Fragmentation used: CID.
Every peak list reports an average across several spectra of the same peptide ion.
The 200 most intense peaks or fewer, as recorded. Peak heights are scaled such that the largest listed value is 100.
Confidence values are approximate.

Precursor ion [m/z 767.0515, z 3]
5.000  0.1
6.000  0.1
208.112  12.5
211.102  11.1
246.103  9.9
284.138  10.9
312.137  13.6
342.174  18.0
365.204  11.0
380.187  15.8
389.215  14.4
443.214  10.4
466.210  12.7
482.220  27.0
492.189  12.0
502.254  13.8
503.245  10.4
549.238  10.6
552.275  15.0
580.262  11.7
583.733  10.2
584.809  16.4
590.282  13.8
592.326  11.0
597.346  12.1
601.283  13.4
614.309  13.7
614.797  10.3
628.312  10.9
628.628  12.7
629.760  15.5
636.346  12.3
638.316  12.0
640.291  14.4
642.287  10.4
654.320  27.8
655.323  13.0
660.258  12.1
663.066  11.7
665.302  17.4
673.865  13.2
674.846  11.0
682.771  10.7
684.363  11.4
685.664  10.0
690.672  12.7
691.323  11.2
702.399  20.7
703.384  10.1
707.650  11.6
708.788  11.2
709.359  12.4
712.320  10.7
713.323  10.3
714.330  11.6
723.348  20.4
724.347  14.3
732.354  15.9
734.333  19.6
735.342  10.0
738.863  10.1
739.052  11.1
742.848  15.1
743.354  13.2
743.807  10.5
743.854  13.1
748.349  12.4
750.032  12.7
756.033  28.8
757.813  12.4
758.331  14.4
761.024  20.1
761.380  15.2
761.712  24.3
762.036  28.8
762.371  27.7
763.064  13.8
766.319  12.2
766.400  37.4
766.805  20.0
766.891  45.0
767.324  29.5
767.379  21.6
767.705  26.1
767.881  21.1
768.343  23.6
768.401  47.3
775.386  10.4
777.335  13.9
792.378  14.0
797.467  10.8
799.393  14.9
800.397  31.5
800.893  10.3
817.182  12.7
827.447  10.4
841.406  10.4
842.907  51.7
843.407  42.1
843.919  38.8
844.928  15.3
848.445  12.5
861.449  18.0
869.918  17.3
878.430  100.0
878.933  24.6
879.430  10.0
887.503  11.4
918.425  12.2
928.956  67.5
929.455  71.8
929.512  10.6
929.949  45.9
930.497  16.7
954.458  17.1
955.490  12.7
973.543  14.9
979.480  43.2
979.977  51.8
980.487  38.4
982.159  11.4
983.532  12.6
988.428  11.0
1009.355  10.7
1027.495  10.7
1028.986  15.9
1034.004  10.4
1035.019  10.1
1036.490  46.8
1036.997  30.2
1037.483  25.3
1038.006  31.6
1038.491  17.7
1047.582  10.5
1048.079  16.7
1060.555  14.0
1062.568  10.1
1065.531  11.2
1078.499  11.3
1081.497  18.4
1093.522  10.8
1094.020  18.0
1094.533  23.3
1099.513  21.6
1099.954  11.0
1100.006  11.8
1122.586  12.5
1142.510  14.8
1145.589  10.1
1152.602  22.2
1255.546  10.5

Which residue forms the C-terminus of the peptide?
R, that is, arginine.

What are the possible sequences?
LNNTTASIQTLSHWC[Carbamidomethyl]IFHR, 99%

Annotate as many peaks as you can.
211.10 [b2-NH3+], 342.17 [b3+], 443.21 [b4+], 628.31 [y9++], 732.35 [y5+], 734.33 [y11-NH3++], 742.85 [y11++], 743.35 [y11++ isotope], 743.85 [y11++ 2nd isotope], 761.02 [p-H2O+++], 761.38 [p-NH3+++], 761.71 [p-NH3+++ isotope], 762.04 [p-NH3+++ 2nd isotope], 762.37 [p-NH3+++ 3rd isotope], 775.39 [b14-H2O++], 799.39 [y12++], 842.91 [y13++], 843.41 [y13++ isotope], 843.92 [y13++ 2nd isotope], 869.92 [y14-NH3++], 878.43 [y14++], 878.93 [y14++ isotope], 879.43 [y14++ 2nd isotope], 918.43 [y6+], 928.96 [y15++], 929.46 [y15++ isotope], 929.95 [y15++ 2nd isotope], 979.48 [y16++], 979.98 [y16++ isotope], 980.49 [y16++ 2nd isotope], 1027.50 [b10-NH3+], 1036.49 [y17++], 1037.00 [y17++ isotope], 1037.48 [y17++ 2nd isotope], 1093.52 [y18++], 1094.02 [y18++ isotope], 1094.53 [y18++ 2nd isotope], 1142.51 [y8+]

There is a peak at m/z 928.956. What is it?
Assignment for m/z 928.956: y15++, i.e. the last 15 residues (TASIQTLSHWCIFHR), charge 2+.

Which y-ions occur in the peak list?
y5, y6, y8, y9, y11, y12, y13, y14, y15, y16, y17 and y18.

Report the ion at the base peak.
m/z: 878.430 | Ion: y14++ | Description: the last 14 residues (ASIQTLSHWCIFHR), charge 2+

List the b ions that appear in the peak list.
b3 and b4.